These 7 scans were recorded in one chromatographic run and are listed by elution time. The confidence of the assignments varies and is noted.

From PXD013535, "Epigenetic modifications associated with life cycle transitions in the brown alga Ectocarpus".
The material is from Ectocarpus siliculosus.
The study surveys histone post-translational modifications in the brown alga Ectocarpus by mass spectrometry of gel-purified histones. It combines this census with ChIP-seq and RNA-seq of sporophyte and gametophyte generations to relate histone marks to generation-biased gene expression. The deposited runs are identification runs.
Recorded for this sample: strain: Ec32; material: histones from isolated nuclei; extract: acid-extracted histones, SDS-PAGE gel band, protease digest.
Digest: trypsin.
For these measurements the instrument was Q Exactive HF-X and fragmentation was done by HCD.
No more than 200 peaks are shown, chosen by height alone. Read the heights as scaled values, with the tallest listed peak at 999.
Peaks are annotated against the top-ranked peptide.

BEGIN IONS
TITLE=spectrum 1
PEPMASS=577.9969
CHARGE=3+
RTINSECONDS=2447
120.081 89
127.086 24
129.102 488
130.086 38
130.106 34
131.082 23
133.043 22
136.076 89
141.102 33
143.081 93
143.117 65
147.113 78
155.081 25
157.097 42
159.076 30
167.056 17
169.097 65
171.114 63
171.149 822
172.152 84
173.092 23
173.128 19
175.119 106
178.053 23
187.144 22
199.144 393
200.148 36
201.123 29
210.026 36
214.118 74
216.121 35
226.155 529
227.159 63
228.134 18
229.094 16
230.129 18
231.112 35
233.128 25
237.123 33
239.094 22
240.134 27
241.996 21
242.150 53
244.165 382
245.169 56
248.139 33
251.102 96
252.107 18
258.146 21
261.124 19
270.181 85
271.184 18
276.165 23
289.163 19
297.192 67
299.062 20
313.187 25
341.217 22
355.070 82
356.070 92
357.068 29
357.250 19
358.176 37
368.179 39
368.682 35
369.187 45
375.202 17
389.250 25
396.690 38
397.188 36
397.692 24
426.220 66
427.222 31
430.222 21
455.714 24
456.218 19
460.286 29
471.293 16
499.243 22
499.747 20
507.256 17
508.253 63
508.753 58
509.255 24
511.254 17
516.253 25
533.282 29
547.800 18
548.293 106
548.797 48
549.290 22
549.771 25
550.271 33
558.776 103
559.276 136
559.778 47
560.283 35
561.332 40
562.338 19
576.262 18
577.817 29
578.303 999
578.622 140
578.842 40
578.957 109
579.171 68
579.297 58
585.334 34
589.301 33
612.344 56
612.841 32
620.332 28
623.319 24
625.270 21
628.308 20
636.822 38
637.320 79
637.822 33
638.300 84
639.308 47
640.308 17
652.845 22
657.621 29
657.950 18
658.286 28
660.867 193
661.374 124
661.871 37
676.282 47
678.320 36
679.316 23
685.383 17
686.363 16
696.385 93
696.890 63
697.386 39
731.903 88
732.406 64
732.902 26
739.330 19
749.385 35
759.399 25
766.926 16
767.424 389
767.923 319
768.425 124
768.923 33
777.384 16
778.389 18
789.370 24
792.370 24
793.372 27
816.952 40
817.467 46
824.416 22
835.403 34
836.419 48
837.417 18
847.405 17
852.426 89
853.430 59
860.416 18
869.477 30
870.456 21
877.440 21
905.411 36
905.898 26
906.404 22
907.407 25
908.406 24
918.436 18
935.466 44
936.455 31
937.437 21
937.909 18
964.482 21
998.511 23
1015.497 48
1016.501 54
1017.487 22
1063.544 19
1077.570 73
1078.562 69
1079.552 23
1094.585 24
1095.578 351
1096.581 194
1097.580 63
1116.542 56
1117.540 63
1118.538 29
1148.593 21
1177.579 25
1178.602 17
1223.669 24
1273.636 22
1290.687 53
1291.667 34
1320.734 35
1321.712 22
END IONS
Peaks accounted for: 129.102 -> y1-H2O+ | 130.086 -> y1-NH3+ | 130.106 -> y1-H2O+ isotope | 141.102 -> int(AP-CO) | 143.081 -> int(AA) | 143.117 -> int(VA-CO) | 147.113 -> y1+ | 169.097 -> int(AP) | 171.114 -> int(VA) | 171.149 -> a2+ | 172.152 -> a2+ isotope | 199.144 -> b2+ | 200.148 -> b2+ isotope | 214.118 -> int(AAA) | 226.155 -> y2-H2O+ | 227.159 -> y2-H2O+ isotope | 228.134 -> int(NI) | 229.094 -> int(NN) | 240.134 -> int(AAP) | 242.150 -> int(VAA) | 244.165 -> y2+ | 245.169 -> y2+ isotope | 270.181 -> b3+ | 271.184 -> b3+ isotope | 297.192 -> int(APK) | 313.187 -> int(VAAA) | 341.217 -> b4+ | 357.250 -> y3+ | 456.218 -> int(NINN) | 471.293 -> y4+ | 511.254 -> int(PQ(deam)GNI) | 548.293 -> y10++ | 548.797 -> y10++ isotope | 585.334 -> y5+ | 612.344 -> y11++ | 612.841 -> y11++ isotope | 660.867 -> y12++ | 661.374 -> y12++ isotope | 661.871 -> y12++ 2nd isotope | 696.385 -> y13++ | 696.890 -> y13++ isotope | 697.386 -> y13++ 2nd isotope | 731.903 -> y14++ | 732.406 -> y14++ isotope | 732.902 -> y14++ 2nd isotope | 767.424 -> y15++ | 767.923 -> y15++ isotope | 768.425 -> y15++ 2nd isotope | 768.923 -> y15++ 3rd isotope | 816.952 -> y16++ | 869.477 -> y8+ | 1095.578 -> y10+ | 1096.581 -> y10+ isotope | 1097.580 -> y10+ 2nd isotope | 1223.669 -> y11+ | 1320.734 -> y12+
Sequence: VVAAAPKPQ(deam)GNINNLPK
Probability: 85%
Alternative assignments: VVAAAPKPQGN(deam)INNLPK (15%)
The site of the modification is ambiguous.
Chemical formula: C77H130N22O23

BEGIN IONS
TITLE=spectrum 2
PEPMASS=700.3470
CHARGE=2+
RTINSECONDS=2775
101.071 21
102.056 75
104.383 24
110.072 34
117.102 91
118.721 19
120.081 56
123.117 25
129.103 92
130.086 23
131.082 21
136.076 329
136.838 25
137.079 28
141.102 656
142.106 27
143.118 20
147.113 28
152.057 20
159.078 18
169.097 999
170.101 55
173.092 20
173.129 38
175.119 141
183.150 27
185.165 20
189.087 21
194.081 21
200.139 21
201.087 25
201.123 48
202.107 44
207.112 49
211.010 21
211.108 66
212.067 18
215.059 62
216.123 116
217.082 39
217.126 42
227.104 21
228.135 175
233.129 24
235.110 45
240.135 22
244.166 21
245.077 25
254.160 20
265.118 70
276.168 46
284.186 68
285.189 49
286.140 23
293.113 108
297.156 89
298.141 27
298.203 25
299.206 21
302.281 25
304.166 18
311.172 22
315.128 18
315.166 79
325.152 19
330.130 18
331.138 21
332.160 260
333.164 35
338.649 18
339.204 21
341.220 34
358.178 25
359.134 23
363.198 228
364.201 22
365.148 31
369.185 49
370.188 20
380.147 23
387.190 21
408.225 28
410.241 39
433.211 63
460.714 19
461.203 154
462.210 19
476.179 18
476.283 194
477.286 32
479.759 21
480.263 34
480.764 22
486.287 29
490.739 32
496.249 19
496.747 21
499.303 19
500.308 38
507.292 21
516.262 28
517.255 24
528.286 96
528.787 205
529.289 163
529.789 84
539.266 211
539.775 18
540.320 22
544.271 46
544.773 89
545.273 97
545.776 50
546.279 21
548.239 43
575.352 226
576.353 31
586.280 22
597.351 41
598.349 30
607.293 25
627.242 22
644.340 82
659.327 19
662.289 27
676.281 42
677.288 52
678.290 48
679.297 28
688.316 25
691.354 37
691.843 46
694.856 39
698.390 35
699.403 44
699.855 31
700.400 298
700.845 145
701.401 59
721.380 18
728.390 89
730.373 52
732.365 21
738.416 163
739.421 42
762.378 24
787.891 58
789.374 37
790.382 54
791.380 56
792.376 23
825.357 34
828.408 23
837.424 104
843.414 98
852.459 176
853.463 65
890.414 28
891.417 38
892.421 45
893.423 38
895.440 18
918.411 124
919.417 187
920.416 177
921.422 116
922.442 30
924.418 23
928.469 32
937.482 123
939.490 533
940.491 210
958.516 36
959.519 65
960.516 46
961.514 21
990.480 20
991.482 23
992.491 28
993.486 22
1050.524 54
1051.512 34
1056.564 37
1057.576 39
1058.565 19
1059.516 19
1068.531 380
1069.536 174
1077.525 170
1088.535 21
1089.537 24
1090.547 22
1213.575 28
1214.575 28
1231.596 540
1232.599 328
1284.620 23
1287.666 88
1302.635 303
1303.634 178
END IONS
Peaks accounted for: 102.056 -> imm(E) | 136.076 -> imm(Y) | 137.079 -> imm(Y) isotope | 141.102 -> a2+ | 142.106 -> a2+ isotope | 169.097 -> b2+ | 170.101 -> b2+ isotope | 173.129 -> int(IS-CO) | 175.119 -> y1+ | 189.087 -> int(ST) | 201.123 -> int(IS) | 207.112 -> int(AY-CO) | 217.082 -> int(ES) | 235.110 -> int(AY) | 265.118 -> int(YE-CO) | 276.168 -> y2+ | 293.113 -> int(YE) | 304.166 -> a3+ | 332.160 -> b3+ | 333.164 -> b3+ isotope | 363.198 -> y3+ | 364.201 -> y3+ isotope | 365.148 -> int(SNY) | 380.147 -> int(YES) | 433.211 -> a4+ | 461.203 -> b4+ | 462.210 -> b4+ isotope | 476.283 -> y4+ | 477.286 -> y4+ isotope | 548.239 -> b5+ | 575.352 -> y5+ | 576.353 -> y5+ isotope | 607.293 -> y10-H2O++ | 738.416 -> y6+ | 739.421 -> y6+ isotope | 852.459 -> y7+ | 853.463 -> y7+ isotope | 924.418 -> b8+ | 939.490 -> y8+ | 940.491 -> y8+ isotope | 1050.524 -> y9-H2O+ | 1051.512 -> y9-NH3+ | 1068.531 -> y9+ | 1069.536 -> y9+ isotope | 1213.575 -> y10-H2O+ | 1214.575 -> y10-H2O+ isotope | 1231.596 -> y10+ | 1232.599 -> y10+ isotope | 1284.620 -> y11-H2O+ | 1302.635 -> y11+ | 1303.634 -> y11+ isotope
Sequence: PAYESNYVISTR
Probability: 99%
Chemical formula: C62H94N16O21

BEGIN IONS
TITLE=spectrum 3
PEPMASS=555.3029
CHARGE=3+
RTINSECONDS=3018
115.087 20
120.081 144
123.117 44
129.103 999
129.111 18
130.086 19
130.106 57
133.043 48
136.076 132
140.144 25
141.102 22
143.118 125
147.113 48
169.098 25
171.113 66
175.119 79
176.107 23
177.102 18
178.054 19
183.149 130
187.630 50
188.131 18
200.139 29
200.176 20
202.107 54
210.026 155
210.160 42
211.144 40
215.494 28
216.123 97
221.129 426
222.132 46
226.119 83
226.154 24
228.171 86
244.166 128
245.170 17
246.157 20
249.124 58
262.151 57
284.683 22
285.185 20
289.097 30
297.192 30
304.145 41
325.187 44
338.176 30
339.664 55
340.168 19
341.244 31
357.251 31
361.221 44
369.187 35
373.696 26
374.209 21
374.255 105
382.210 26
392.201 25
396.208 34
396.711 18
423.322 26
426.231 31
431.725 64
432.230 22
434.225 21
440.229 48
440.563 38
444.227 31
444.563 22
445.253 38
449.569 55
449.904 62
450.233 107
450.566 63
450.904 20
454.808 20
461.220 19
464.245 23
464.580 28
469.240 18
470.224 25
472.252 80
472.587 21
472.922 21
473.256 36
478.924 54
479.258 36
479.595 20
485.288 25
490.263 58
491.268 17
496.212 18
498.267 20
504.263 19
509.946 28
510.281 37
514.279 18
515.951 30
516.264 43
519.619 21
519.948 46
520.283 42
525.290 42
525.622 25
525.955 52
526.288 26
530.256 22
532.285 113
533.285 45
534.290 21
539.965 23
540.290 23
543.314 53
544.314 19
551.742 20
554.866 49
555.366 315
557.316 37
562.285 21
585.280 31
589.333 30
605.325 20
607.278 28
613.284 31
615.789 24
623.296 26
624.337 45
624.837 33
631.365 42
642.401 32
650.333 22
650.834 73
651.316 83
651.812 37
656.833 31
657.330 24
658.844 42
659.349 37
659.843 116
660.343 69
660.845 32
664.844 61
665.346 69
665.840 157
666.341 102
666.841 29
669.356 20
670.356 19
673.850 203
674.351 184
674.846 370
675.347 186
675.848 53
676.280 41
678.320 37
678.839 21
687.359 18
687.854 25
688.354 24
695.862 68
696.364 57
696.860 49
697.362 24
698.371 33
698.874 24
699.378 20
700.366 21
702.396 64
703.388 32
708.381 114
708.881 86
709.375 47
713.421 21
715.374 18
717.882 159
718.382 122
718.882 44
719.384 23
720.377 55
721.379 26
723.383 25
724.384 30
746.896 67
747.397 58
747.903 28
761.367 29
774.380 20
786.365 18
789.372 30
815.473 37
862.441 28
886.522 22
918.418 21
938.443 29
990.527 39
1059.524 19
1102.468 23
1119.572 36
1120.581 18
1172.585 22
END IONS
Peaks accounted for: 143.118 -> a2+ | 171.113 -> b2+ | 175.119 -> y1+ | 297.192 -> a4+ | 325.187 -> b4+ | 445.253 -> y5+ | 472.252 -> b10-H2O++ | 498.267 -> y16+++ | 514.279 -> y6-H2O+ | 532.285 -> y6+ | 533.285 -> y6+ isotope | 534.290 -> y6+ 2nd isotope | 698.371 -> y15++ | 698.874 -> y15++ isotope | 699.378 -> y15++ 2nd isotope | 702.396 -> y8+ | 746.896 -> y16++ | 747.397 -> y16++ isotope | 747.903 -> y16++ 2nd isotope | 815.473 -> y9+
Sequence: VAPGSLDHALAVSAAAGR isolated at M+1
Probability: 85%
Chemical formula: C71H119N23O23

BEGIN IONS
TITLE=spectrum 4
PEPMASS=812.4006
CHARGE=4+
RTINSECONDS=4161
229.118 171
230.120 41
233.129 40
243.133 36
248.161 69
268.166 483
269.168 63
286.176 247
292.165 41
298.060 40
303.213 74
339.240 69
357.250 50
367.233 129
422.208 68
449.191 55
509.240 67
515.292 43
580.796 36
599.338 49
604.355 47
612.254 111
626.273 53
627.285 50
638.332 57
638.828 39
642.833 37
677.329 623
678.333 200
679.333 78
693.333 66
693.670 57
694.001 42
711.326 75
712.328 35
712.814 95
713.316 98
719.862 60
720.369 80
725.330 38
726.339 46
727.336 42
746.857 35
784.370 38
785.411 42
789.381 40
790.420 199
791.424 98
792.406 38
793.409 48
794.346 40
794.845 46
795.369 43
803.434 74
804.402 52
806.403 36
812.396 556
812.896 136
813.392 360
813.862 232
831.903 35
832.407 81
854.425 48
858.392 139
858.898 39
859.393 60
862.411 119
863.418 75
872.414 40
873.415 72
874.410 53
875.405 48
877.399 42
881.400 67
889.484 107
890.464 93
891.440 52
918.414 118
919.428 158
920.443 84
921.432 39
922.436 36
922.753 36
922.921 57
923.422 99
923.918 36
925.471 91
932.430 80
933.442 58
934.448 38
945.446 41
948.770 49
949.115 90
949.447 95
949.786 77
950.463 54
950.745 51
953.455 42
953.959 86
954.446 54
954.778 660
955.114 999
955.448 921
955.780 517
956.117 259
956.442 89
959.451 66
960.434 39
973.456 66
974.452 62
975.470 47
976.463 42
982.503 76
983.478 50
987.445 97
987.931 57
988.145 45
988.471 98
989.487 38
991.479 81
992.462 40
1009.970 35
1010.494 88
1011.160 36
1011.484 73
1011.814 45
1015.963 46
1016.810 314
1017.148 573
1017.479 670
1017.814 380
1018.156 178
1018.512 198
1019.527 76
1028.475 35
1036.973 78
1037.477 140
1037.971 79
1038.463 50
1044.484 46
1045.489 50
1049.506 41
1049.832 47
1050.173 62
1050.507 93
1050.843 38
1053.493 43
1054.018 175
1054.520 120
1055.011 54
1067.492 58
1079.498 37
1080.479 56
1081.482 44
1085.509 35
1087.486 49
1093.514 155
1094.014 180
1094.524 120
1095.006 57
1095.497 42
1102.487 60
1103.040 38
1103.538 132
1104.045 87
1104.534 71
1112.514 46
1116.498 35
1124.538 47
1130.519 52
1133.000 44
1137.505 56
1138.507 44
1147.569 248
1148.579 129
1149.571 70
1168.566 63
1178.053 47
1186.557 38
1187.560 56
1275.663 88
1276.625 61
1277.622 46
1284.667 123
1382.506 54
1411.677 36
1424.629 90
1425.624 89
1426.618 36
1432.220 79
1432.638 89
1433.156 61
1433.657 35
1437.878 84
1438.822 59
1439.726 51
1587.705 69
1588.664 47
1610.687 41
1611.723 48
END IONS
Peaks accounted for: 248.161 -> y2+ | 268.166 -> b3-H2O+ | 269.168 -> b3-H2O+ isotope | 286.176 -> b3+ | 367.233 -> b4-H2O+ | 422.208 -> y3+ | 509.240 -> y4+ | 638.332 -> y11++ | 638.828 -> y11++ isotope | 677.329 -> y6+ | 678.333 -> y6+ isotope | 679.333 -> y6+ 2nd isotope | 719.862 -> y12++ | 720.369 -> y12++ isotope | 790.420 -> y7+ | 791.424 -> y7+ isotope | 812.396 -> parent++++ | 831.903 -> b15-NH3++ | 854.425 -> y15-H2O++ | 889.484 -> y8+ | 954.778 -> y24+++ | 955.114 -> y24+++ isotope | 955.448 -> y24+++ 2nd isotope | 955.780 -> y24+++ 3rd isotope | 991.479 -> y17++ | 1016.810 -> y26+++ | 1017.148 -> y26+++ isotope | 1017.479 -> y26+++ 2nd isotope | 1017.814 -> y26+++ 3rd isotope | 1018.512 -> y9+ | 1147.569 -> y10+ | 1148.579 -> y10+ isotope | 1275.663 -> y11+ | 1276.625 -> b22-H2O++
Sequence: VVSVPSMFRFDQQSAEYKEEVLPASC(pam)TK
Probability: 75%

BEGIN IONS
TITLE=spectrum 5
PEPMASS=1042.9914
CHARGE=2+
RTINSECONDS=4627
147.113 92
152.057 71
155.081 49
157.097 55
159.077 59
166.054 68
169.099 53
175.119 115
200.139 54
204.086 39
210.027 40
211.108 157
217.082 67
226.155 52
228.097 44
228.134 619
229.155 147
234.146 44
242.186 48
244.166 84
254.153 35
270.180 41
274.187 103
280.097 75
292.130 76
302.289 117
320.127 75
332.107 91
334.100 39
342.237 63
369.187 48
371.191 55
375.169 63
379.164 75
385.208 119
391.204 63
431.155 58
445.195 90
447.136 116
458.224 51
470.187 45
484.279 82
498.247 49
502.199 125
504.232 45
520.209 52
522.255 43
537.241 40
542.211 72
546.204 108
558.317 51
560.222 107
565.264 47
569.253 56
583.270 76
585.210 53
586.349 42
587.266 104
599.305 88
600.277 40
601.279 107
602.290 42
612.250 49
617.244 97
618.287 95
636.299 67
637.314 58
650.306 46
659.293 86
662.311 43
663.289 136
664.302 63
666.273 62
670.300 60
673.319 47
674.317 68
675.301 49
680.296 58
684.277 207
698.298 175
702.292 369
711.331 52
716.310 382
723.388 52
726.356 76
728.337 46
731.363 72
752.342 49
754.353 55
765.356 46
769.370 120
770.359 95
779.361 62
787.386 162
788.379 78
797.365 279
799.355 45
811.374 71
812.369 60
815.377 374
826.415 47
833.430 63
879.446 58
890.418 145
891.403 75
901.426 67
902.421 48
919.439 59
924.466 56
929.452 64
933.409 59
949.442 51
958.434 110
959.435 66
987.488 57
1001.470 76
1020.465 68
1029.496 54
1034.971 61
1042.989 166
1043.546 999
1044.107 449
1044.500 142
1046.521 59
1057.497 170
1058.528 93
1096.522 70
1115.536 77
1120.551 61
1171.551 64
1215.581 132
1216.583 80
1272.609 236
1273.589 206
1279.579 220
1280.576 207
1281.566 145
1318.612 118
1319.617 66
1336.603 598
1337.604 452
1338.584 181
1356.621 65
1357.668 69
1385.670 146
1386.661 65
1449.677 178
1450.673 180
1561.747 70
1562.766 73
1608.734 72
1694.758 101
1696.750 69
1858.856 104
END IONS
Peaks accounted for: 159.077 -> y2-CH4SO+ | 166.054 -> y1+ | 200.139 -> a2+ | 211.108 -> b2-NH3+ | 228.134 -> b2+ | 280.097 -> y3+ | 379.164 -> y4+ | 391.204 -> b3+ | 565.264 -> b5+ | 618.287 -> b6-H2O+ | 636.299 -> b6+ | 663.289 -> y6+ | 731.363 -> b7-H2O+ | 890.418 -> y9+ | 1042.989 -> parent++ | 1215.581 -> y12-CH4SO+ | 1216.583 -> y12-CH4SO+ isotope | 1272.609 -> y13-CH4SO+ | 1279.579 -> y12+ | 1280.576 -> y12+ isotope | 1336.603 -> y13+ | 1337.604 -> y13+ isotope | 1449.677 -> y14+ | 1450.673 -> y14+ isotope
Sequence: VQYSSALGPYEGGLHFVGGM(ox)
Probability: 99%
Chemical formula: C94H137N23O29S

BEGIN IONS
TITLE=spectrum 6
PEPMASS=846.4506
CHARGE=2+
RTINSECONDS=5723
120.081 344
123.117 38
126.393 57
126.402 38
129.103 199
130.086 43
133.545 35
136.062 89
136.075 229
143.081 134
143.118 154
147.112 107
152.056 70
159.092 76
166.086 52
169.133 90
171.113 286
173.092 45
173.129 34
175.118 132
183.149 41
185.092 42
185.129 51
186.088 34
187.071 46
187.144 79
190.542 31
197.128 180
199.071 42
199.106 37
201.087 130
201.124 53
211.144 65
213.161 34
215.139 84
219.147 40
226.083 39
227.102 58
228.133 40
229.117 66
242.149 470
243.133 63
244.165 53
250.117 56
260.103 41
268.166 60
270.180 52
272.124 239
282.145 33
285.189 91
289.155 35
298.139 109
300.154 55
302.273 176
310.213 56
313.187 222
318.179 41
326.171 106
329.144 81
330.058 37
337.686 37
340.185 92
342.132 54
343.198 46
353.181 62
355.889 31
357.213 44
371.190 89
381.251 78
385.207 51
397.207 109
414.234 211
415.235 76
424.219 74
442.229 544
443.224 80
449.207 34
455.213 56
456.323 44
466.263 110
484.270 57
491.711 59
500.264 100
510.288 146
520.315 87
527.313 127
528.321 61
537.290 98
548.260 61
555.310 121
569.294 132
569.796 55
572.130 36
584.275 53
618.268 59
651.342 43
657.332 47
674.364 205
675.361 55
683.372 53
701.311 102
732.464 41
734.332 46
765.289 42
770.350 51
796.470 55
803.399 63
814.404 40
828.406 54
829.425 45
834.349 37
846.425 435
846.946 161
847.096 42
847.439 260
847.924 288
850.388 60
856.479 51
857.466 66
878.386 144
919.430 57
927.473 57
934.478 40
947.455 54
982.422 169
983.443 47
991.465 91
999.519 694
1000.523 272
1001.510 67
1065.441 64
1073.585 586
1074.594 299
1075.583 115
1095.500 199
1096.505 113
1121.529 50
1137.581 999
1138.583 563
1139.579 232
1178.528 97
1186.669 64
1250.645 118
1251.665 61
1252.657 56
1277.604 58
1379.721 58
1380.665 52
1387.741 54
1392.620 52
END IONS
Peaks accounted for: 129.103 -> y1-H2O+ | 130.086 -> y1-NH3+ | 136.075 -> imm(Y) | 143.118 -> a2+ | 147.112 -> y1+ | 171.113 -> b2+ | 242.149 -> b3+ | 272.124 -> int(AAE) | 285.189 -> a4+ | 313.187 -> b4+ | 340.185 -> int(EIP) | 385.207 -> int(LAAE) | 414.234 -> a5+ | 415.235 -> a5+ isotope | 424.219 -> b5-H2O+ | 442.229 -> b5+ | 455.213 -> int(IPED) | 520.315 -> y4+ | 527.313 -> a6+ | 528.321 -> a6+ isotope | 555.310 -> b6+ | 569.294 -> y9++ | 569.796 -> y9++ isotope | 683.372 -> y5+ | 732.464 -> y6-CH4SO+ | 796.470 -> y6+ | 1073.585 -> y9-CH4SO+ | 1074.594 -> y9-CH4SO+ isotope | 1137.581 -> y9+ | 1138.583 -> y9+ isotope | 1139.579 -> y9+ 2nd isotope | 1186.669 -> y10-CH4SO+ | 1379.721 -> y11+
Sequence: GLAAEIPEDLYM(ox)LIK
Probability: 99%
Chemical formula: C77H126N16O24S

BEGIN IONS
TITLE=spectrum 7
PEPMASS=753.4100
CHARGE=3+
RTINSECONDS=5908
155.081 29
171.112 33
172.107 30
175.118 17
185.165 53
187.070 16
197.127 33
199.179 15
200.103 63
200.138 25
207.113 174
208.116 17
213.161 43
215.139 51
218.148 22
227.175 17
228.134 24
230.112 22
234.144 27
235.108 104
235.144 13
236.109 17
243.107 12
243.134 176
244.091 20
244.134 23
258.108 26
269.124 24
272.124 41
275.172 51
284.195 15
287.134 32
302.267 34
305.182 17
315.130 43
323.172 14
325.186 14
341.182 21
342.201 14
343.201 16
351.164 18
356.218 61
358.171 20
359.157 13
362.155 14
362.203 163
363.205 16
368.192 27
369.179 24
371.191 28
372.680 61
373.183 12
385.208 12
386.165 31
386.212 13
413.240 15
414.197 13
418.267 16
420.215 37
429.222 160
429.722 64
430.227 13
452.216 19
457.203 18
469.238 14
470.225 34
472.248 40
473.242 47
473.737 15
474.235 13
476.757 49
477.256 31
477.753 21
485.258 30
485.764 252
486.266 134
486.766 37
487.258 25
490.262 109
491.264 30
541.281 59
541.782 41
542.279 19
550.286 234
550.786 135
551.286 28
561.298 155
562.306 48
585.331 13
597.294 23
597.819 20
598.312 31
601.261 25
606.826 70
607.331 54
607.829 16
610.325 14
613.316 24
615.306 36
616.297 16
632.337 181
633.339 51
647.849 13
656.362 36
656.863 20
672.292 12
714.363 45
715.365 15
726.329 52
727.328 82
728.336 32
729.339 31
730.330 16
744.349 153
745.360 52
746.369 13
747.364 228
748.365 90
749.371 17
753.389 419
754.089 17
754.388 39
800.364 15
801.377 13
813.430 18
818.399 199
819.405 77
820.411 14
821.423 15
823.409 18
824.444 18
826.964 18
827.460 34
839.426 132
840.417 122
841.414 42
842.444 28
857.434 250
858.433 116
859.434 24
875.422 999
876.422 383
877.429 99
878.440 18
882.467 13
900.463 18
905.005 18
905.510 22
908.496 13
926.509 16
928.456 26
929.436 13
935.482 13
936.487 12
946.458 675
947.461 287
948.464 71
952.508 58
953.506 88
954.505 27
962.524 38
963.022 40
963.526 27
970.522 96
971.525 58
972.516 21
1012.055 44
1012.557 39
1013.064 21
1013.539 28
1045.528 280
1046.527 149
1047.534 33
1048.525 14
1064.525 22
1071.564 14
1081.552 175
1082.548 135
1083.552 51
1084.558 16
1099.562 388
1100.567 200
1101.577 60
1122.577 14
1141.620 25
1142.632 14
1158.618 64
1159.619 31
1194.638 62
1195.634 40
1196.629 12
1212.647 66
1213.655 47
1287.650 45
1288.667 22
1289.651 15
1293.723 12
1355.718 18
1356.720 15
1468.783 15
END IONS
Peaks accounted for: 207.113 -> a2+ | 208.116 -> a2+ isotope | 234.144 -> y2+ | 235.108 -> b2+ | 236.109 -> b2+ isotope | 305.182 -> y3+ | 418.267 -> y4+ | 826.964 -> y15++ | 827.460 -> y15++ isotope | 905.005 -> y17++ | 905.510 -> y17++ isotope | 953.506 -> y18-H2O++ | 962.524 -> y18++ | 963.022 -> y18++ isotope | 963.526 -> y18++ 2nd isotope | 1012.055 -> y19++ | 1012.557 -> y19++ isotope | 1013.064 -> y19++ 2nd isotope | 1013.539 -> y9+ | 1141.620 -> y10+ | 1142.632 -> y10+ isotope | 1355.718 -> y12+ | 1356.720 -> y12+ isotope | 1468.783 -> y13+
Sequence: AYVDGVLALDVKEFTFALAKS isolated at M+1
Probability: 90%
Chemical formula: C106H165N23O31